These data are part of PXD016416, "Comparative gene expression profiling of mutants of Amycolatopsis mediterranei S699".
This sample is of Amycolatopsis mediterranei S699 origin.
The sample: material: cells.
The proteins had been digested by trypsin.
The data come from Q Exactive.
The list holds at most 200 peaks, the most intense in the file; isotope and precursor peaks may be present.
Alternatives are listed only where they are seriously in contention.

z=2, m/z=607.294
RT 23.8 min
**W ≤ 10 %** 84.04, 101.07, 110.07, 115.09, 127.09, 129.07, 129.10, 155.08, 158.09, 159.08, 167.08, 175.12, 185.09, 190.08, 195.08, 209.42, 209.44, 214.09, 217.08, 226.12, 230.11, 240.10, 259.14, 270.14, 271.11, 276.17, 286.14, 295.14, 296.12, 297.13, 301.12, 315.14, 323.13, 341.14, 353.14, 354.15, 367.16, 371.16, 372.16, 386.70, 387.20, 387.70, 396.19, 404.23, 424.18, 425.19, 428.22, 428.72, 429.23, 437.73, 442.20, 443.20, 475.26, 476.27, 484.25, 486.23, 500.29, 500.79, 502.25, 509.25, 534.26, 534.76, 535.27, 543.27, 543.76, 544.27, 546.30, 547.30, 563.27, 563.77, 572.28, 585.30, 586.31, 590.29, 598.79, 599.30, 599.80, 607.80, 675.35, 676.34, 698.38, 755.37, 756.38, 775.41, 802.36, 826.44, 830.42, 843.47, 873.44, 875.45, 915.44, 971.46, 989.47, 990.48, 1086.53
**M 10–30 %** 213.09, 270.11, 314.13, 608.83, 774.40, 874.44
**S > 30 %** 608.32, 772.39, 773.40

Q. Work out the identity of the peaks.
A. y7 772.39, PDT internal 314.13, GPD internal 270.11, y5 546.30, PDT-H2O internal 296.12, y10-NH3 2+ 534.76, b5-H2O 424.18, y1 175.12, y3-NH3 387.20, y8 873.44, b4 341.14, y4 475.26, PDT internal 13C 315.14, y9-NH3 971.46, y11-NH3 2+ 563.27, GPD internal 13C 271.11, GPDT internal 371.16, b5 442.20, PDT-H2O internal 13C 297.13, y8-H2O 2+ 428.22, a2 101.07, y4 13C 476.27, y3 404.23, y6 675.35, imm(E-H2O) 84.04, y10-NH3 2+ 13C 535.27, y7 2+ 386.70, y11-NH3 2+ 13C 563.77, b3 226.12, y2 276.17, y7-NH3 755.37, y9-NH3 2+ 486.23, precursor-NH3 2+ 598.79, b4-H2O 323.13, b2 129.07, y2-NH3 259.14, y7-NH3 13C 756.38, GPDT internal 13C 372.16, y10 2+ 543.27, y10-H2O 2+ 534.26, y1-NH3 158.09

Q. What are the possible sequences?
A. AGPDTPEAAQTR
Conf.: almost certain
Not ruled out: none found

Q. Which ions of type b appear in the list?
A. b2, b3, b4 and b5.